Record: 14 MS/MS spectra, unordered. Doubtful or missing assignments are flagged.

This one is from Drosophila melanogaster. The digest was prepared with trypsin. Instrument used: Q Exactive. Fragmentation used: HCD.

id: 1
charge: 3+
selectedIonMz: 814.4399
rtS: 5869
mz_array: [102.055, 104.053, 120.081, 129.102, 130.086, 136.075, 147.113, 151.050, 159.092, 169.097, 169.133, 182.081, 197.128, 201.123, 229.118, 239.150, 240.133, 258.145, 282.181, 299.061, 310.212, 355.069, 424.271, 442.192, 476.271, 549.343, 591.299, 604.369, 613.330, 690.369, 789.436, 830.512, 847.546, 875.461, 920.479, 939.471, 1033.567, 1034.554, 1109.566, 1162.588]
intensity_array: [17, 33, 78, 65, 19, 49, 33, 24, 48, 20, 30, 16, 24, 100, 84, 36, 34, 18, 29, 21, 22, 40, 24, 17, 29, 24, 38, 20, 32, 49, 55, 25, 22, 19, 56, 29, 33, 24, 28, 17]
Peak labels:
Imm-E: 102.055
Imm-M: 104.053
b2-H2O++: 120.081
y1-H2O: 129.102
y1-NH3: 130.086
y1: 147.113
b3-NH3++: 169.097
internal PV-CO: 169.133
internal PV: 197.128
internal TV: 201.123
internal VE: 229.118
b2-H2O: 239.150
b2-NH3: 240.133
y2-H2O: 258.145
internal LPA: 282.181
internal PVL: 310.212
b8++: 424.271
y4: 476.271
b5-NH3: 549.343
y5: 591.299
y6: 690.369
y7: 789.436
b8-NH3: 830.512
b8: 847.546
y8: 920.479
y9: 1033.567
y10: 1162.588
Candidate: QKPVLPALMAETELMVVDTVEK (good, 90%)
Chemical formula: C108H185N25O34S2

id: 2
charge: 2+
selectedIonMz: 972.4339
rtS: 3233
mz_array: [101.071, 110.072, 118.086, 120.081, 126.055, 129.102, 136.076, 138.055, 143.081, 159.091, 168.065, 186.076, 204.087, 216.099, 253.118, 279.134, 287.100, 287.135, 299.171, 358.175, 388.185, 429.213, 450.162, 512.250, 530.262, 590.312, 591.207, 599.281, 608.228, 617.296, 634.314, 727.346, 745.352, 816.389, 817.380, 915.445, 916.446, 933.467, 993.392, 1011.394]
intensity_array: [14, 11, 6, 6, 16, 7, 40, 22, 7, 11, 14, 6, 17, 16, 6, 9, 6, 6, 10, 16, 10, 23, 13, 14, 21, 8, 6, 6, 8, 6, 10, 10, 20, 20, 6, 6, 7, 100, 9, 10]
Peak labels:
Imm-Q: 101.071
y1: 118.086
Imm-Y: 136.076
internal GND: 287.100
internal SQA: 287.135
y3-H2O: 299.171
internal PPY: 358.175
internal ATSQ: 388.185
internal PPYA: 429.213
internal YGND: 450.162
internal PPYAT: 530.262
b6-NH3: 591.207
b6: 608.228
internal PPYATS: 617.296
y9-H2O: 915.445
y9-NH3: 916.446
y9: 933.467
b10-H2O: 993.392
b10: 1011.394
Candidate: SAYGNDSSTQPPYATSQAV (tentative, 60%)

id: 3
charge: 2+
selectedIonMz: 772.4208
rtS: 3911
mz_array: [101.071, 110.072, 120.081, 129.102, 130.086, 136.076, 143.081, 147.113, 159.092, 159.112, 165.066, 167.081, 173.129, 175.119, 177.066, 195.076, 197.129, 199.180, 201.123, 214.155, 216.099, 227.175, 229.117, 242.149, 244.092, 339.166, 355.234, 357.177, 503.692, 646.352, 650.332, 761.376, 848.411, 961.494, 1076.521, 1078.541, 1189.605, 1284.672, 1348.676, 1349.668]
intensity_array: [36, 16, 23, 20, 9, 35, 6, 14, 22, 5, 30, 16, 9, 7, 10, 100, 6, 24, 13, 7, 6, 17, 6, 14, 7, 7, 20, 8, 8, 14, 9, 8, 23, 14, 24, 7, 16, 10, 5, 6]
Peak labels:
Imm-Q: 101.071
y1-H2O: 129.102
y1-NH3: 130.086
y1: 147.113
a2: 199.180
b2: 227.175
b3: 355.234
internal QLD: 357.177
y6: 646.352
y12-H2O++: 650.332
y7: 761.376
y8: 848.411
y9: 961.494
y10: 1076.521
y11: 1189.605
Candidate: LLQLDLSDGQNSIK (firm, 99%)
Chemical formula: C66H114N18O24

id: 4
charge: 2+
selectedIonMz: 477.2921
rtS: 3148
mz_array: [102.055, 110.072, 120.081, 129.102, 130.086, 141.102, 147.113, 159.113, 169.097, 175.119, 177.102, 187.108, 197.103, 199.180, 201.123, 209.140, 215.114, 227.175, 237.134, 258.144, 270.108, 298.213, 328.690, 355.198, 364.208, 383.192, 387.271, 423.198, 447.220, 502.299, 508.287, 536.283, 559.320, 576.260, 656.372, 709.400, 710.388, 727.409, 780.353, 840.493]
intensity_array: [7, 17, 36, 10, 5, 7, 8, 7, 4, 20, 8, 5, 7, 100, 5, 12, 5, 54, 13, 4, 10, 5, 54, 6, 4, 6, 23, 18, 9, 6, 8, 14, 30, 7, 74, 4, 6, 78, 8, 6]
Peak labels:
internal AP-CO: 141.102
internal AP: 169.097
y1: 175.119
a2: 199.180
b2: 227.175
internal PGD: 270.108
b3: 298.213
y6++: 328.690
y7++: 364.208
internal PGDI: 383.192
y3: 387.271
y4: 502.299
y5: 559.320
y6: 656.372
y7-H2O: 709.400
y7-NH3: 710.388
y7: 727.409
y8: 840.493
Candidate: LIAPGDIVR (firm, 99%)
Chemical formula: C43H76N12O12

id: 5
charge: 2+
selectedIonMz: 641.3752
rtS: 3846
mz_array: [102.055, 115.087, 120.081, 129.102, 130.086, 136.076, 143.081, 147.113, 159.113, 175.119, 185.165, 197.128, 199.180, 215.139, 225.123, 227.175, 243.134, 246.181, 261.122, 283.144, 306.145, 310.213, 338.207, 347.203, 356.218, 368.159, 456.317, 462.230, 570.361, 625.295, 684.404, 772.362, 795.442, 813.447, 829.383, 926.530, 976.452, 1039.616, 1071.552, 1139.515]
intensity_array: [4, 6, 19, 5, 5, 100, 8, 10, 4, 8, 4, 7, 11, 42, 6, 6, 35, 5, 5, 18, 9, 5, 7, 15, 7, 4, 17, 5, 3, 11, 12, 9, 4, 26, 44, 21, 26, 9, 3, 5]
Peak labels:
a1: 102.055
y1-H2O: 129.102
y1-NH3: 130.086
y1: 147.113
a2: 215.139
b2-H2O: 225.123
b2: 243.134
y2: 246.181
internal PIV: 310.213
b3-H2O: 338.207
b3: 356.218
y4: 456.317
y5: 570.361
y6: 684.404
y7-H2O: 795.442
y7: 813.447
y8: 926.530
y9: 1039.616
Candidate: ELLLENNPIVK (firm, 99%)
Chemical formula: C58H100N14O18

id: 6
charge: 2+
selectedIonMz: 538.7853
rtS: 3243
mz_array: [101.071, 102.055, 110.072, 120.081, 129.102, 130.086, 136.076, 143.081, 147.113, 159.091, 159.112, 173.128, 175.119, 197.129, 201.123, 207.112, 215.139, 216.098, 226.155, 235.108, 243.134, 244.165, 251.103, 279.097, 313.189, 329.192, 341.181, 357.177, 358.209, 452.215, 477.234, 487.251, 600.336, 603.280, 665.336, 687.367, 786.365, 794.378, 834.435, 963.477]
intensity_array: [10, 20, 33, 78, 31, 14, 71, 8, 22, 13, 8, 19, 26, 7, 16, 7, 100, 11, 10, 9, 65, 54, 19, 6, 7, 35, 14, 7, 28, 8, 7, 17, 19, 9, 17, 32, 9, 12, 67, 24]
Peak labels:
Imm-E: 102.055
Imm-F: 120.081
y1-H2O: 129.102
y1-NH3: 130.086
y1: 147.113
internal SL-CO: 173.128
internal SL: 201.123
internal FS-CO: 207.112
a2: 215.139
y2-H2O: 226.155
internal FS: 235.108
b2: 243.134
y2: 244.165
y3-NH3: 341.181
internal LEN: 357.177
y3: 358.209
b4: 477.234
y4: 487.251
y5: 600.336
y6: 687.367
y7: 834.435
y8: 963.477
Candidate: IEFSLENPK (firm, 99%)
Chemical formula: C49H77N11O16

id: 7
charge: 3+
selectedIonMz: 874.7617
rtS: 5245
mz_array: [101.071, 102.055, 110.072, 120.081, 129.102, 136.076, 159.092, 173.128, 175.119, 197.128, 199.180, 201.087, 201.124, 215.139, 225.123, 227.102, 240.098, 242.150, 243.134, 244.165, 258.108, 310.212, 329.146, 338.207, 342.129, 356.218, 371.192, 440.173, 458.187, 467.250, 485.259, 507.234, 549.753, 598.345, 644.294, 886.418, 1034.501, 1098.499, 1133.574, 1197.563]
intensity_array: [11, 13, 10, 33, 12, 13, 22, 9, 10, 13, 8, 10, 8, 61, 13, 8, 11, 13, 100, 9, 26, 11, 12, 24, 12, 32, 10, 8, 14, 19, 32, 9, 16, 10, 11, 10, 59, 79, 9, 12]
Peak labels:
Imm-Q: 101.071
a1: 102.055
Imm-H: 110.072
y1: 175.119
internal VP: 197.128
internal EA: 201.087
a2: 215.139
b2-H2O: 225.123
internal QE-H2O: 240.098
internal LQ: 242.150
b2: 243.134
internal QE: 258.108
internal QEA: 329.146
b3-H2O: 338.207
internal PDE: 342.129
b3: 356.218
internal LQE: 371.192
internal QEAE: 458.187
b4-H2O: 467.250
b4: 485.259
y4: 507.234
y9++: 549.753
b5: 598.345
y5: 644.294
y7: 886.418
y9-CH4SO: 1034.501
y9: 1098.499
y10-CH4SO: 1133.574
y10: 1197.563
Candidate: ELIEILQEAEQEVPDELHNM[+15.9949]AR (good, 90%)
Chemical formula: C111H180N30O41S

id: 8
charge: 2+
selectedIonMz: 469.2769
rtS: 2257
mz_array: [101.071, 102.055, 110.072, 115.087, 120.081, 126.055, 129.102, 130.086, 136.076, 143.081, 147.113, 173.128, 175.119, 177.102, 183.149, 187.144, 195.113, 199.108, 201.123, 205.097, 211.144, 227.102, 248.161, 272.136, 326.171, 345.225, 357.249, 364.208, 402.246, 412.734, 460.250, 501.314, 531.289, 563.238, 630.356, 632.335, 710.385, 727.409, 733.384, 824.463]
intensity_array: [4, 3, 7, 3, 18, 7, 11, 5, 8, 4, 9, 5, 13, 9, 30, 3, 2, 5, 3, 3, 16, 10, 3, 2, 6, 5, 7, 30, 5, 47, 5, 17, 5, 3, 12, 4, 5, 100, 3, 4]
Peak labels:
Imm-E: 102.055
y1: 175.119
a2: 183.149
internal PP: 195.113
internal PE-CO: 199.108
b2: 211.144
internal PE: 227.102
y2-NH3: 272.136
internal PEV: 326.171
y6++: 364.208
y3: 402.246
y7++: 412.734
y4: 501.314
y5: 630.356
y6-NH3: 710.385
y6: 727.409
y7: 824.463
Candidate: LPPEVINR (firm, 99%)
Chemical formula: C42H72N12O12

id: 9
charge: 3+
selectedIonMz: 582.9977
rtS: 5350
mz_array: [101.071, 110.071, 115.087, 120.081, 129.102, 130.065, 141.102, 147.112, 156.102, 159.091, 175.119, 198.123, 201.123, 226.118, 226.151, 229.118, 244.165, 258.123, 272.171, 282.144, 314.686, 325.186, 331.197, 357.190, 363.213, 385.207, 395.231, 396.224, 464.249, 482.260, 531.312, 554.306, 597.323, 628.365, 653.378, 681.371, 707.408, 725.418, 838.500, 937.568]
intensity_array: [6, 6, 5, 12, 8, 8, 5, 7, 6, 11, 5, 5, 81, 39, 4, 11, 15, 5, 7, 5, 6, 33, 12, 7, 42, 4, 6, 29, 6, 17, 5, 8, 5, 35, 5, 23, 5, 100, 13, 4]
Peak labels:
Imm-Q: 101.071
y1-H2O: 129.102
y1: 147.112
Imm-W: 159.091
internal PQ-CO: 198.123
a2: 201.123
internal PQ: 226.118
b2: 229.118
y2: 244.165
internal AW: 258.123
internal PPS: 282.144
y6++: 314.686
internal PQV: 325.186
y3: 331.197
internal VAW: 357.190
y7++: 363.213
internal PSIS: 385.207
internal LPPS: 395.231
internal PQVA: 396.224
internal PPSIS: 482.260
y5: 531.312
y6: 628.365
internal PQVAWV: 681.371
y7-H2O: 707.408
y7: 725.418
y8: 838.500
y9: 937.568
Candidate: DIPQVAWVLPPSISPK (firm, 99%)
Chemical formula: C83H131N19O22

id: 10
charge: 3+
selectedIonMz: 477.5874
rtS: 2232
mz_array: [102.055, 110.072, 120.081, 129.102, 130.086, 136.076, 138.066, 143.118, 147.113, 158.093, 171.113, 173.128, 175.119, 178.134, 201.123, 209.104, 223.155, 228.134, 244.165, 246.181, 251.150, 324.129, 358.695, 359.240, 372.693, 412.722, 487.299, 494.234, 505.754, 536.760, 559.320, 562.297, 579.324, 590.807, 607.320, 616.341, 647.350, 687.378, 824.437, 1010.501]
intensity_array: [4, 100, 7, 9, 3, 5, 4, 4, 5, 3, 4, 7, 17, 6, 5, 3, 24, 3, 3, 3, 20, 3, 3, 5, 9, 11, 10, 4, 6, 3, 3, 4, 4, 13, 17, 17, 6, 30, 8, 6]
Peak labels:
Imm-E: 102.055
Imm-H: 110.072
internal LG-CO: 143.118
y1-NH3: 158.093
internal LG: 171.113
y1: 175.119
internal HA: 209.104
a2: 223.155
internal GLG: 228.134
b2: 251.150
internal GEH: 324.129
y3: 359.240
b7++: 372.693
y7++: 412.722
y4: 487.299
y9++: 505.754
b10++: 536.760
y10++: 562.297
a6: 579.324
y11++: 590.807
b6: 607.320
y5: 616.341
y12++: 647.350
y6: 687.378
y7: 824.437
y9: 1010.501
Candidate: HLGLGEHAEQALR (firm, 99%)
Chemical formula: C61H99N21O19

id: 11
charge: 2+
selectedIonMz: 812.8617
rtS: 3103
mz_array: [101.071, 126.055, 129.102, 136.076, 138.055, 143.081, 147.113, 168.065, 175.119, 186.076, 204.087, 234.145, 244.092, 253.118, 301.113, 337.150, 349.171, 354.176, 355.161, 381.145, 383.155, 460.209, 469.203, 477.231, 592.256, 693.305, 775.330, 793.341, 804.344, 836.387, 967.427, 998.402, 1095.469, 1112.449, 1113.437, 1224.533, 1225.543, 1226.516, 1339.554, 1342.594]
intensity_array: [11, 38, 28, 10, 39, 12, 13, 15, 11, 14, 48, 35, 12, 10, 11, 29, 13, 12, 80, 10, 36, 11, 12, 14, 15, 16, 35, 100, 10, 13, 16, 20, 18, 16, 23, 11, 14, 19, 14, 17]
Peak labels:
Imm-Q: 101.071
y1: 175.119
precursor-NH3++: 804.344
y6: 836.387
y7: 967.427
y9: 1224.533
y9 isotope: 1225.543
y10: 1339.554
Candidate: ATIDEQMEQQEFR (good, 90%)
Chemical formula: C67H105N19O26S

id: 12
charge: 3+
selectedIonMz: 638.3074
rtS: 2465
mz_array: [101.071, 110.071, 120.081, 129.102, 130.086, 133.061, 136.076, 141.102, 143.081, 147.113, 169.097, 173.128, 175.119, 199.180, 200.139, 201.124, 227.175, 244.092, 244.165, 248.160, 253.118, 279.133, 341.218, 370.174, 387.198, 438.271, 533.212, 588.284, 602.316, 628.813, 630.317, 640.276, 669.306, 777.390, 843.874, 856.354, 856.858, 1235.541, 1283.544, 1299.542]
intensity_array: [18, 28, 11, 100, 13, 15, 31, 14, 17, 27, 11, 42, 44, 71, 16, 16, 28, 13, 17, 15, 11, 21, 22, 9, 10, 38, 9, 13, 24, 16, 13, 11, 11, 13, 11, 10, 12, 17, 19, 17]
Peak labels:
y1-H2O: 129.102
y1-NH3: 130.086
Imm-Y: 136.076
y1: 147.113
a2: 199.180
b2: 227.175
y2: 248.160
y5: 669.306
y15++: 843.874
y11-CH4SO: 1235.541
y11: 1299.542
Candidate: LLMGAKPEAGM[+15.9949]EYEETK (tentative, 50%); LLM[+15.9949]GAKPEAGMEYEETK (speculative, 35%)
Same sequence; the site is what is uncertain.

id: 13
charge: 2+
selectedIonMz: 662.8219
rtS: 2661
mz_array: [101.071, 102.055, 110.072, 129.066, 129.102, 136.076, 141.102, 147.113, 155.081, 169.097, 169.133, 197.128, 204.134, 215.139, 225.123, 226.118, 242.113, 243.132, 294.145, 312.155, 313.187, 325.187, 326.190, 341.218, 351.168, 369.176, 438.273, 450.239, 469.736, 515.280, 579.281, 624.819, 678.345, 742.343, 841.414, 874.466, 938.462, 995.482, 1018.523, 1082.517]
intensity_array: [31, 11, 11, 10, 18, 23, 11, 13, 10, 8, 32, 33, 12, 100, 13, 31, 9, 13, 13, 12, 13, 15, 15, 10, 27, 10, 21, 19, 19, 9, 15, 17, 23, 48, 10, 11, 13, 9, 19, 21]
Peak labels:
a1: 102.055
y1-H2O: 129.102
Imm-Y: 136.076
y1: 147.113
internal GP: 155.081
internal PV-CO: 169.133
internal PV: 197.128
y2: 204.134
a2: 215.139
b2-H2O: 225.123
internal SGP: 242.113
b2: 243.132
b3-H2O: 312.155
y3: 351.168
b4-H2O: 369.176
y4: 450.239
y8++: 469.736
y5-CH4SO: 515.280
y5: 579.281
y6-CH4SO: 678.345
y6: 742.343
y7: 841.414
y8-CH4SO: 874.466
y8: 938.462
y9: 995.482
y10-CH4SO: 1018.523
y10: 1082.517
Candidate: EISGPVYEVM[+15.9949]GK (good, 90%)
Chemical formula: C58H93N13O20S

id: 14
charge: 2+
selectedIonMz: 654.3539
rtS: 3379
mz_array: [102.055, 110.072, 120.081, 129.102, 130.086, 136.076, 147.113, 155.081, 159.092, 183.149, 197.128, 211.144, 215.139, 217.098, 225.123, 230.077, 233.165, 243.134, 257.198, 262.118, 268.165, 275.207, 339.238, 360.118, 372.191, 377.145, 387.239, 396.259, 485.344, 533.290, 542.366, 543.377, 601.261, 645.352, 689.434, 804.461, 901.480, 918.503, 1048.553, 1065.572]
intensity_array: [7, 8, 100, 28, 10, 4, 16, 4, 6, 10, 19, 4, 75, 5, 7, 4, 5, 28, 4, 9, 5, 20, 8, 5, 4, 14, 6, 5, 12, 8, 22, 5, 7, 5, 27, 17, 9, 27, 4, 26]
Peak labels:
a1: 102.055
Imm-F: 120.081
y1-H2O: 129.102
y1-NH3: 130.086
y1: 147.113
internal GP: 155.081
internal PI-CO: 183.149
internal PI: 211.144
a2: 215.139
b2-H2O: 225.123
internal ND: 230.077
b2: 243.134
y2-H2O: 257.198
internal FN: 262.118
internal GPI: 268.165
y2: 275.207
internal PIK: 339.238
b3-H2O: 372.191
internal FND: 377.145
internal GPIK: 396.259
y4: 485.344
y9++: 533.290
y5: 542.366
b5-H2O: 601.261
precursor-H2O++: 645.352
y6: 689.434
y7: 804.461
y8-NH3: 901.480
y8: 918.503
y9-NH3: 1048.553
y9: 1065.572
Candidate: ELFNDFGPIKK (firm, 99%)
Chemical formula: C62H94N14O17